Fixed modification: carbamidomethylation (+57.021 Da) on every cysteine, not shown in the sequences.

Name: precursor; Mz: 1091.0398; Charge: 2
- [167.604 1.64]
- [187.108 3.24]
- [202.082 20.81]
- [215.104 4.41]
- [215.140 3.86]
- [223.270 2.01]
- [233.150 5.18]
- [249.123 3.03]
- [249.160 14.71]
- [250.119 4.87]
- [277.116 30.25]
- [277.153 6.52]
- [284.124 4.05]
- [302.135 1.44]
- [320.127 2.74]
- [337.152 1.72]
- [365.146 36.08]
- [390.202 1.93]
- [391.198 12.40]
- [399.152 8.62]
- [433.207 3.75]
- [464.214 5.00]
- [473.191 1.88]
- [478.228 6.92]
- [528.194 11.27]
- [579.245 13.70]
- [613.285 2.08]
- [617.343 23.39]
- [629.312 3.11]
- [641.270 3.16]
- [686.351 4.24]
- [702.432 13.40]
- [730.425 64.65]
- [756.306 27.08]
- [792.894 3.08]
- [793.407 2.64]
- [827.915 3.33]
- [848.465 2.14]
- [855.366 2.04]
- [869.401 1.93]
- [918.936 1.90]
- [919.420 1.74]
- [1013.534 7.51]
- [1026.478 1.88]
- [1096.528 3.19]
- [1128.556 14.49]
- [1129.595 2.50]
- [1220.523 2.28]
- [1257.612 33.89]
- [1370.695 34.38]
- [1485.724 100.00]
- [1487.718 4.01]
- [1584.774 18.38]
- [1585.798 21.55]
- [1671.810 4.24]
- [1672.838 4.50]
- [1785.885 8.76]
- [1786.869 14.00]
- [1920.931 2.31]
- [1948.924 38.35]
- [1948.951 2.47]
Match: FEIARIPGEDEIDVSNYIT
Probability: 99%
Other possibilities: -
Monoisotopic mass: 2180.0637 Da
Error: +0.6 ppm
Explained intensity: 80%
Cleavages seen: 13 of 18
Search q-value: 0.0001
From protein: Anhydromevalonate phosphate decarboxylase (NVIE_013060, A0A060HPR1)
Location: 444-462
Precursor neutral mass: 2180.065 Da
Fragment matches:
- [167.604 1.64] "unassigned"
- [187.108 3.24] "internal-VS"
- [202.082 20.81] "internal-SN"
- [215.104 4.41] "internal-DV"
- [215.140 3.86] "y2-H2O"
- [223.270 2.01] "unassigned"
- [233.150 5.18] "y2"
- [249.123 3.03] "a2"
- [249.160 14.71] "internal-YI-CO"
- [250.119 4.87] "unassigned"
- [277.116 30.25] "b2"
- [277.153 6.52] "internal-YI"
- [284.124 4.05] "internal-PGE"
- [302.135 1.44] "internal-DVS"
- [320.127 2.74] "unassigned"
- [337.152 1.72] "unassigned"
- [365.146 36.08] "internal-SNY"
- [390.202 1.93] "b3"
- [391.198 12.40] "internal-NYI"
- [399.152 8.62] "internal-PGED"
- [433.207 3.75] "unassigned"
- [464.214 5.00] "internal-VSNY"
- [473.191 1.88] "internal-DEID"
- [478.228 6.92] "internal-SNYI"
- [528.194 11.27] "internal-PGEDE"
- [579.245 13.70] "unassigned"
- [613.285 2.08] "unassigned"
- [617.343 23.39] "b5"
- [629.312 3.11] "b11(2+)"
- [641.270 3.16] "unassigned"
- [686.351 4.24] "unassigned"
- [702.432 13.40] "a6"
- [730.425 64.65] "b6"
- [756.306 27.08] "unassigned"
- [792.894 3.08] "b14(2+)"
- [793.407 2.64] "unassigned"
- [827.915 3.33] "b15-NH3(2+)"
- [848.465 2.14] "unassigned"
- [855.366 2.04] "unassigned"
- [869.401 1.93] "unassigned"
- [918.936 1.90] "unassigned"
- [919.420 1.74] "unassigned"
- [1013.534 7.51] "b9"
- [1026.478 1.88] "unassigned"
- [1096.528 3.19] "unassigned"
- [1128.556 14.49] "b10"
- [1129.595 2.50] "unassigned"
- [1220.523 2.28] "unassigned"
- [1257.612 33.89] "b11"
- [1370.695 34.38] "b12"
- [1485.724 100.00] "b13"
- [1487.718 4.01] "unassigned"
- [1584.774 18.38] "b14"
- [1585.798 21.55] "unassigned"
- [1671.810 4.24] "b15"
- [1672.838 4.50] "unassigned"
- [1785.885 8.76] "b16"
- [1786.869 14.00] "unassigned"
- [1920.931 2.31] "a17"
- [1948.924 38.35] "b17"
- [1948.951 2.47] "unassigned"

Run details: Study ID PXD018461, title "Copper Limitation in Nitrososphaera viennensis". Organism(s): Nitrososphaera viennensis EN76. Sample conditions: strain: EN76; material: cells; treatment: copper limitation (TETA chelator); time: 13 days; extract: TRIzol protein extract. Proteins were cut into peptides with trypsin. Recorded on Q Exactive Plus. Note that fragments of known charge are reported as if singly charged.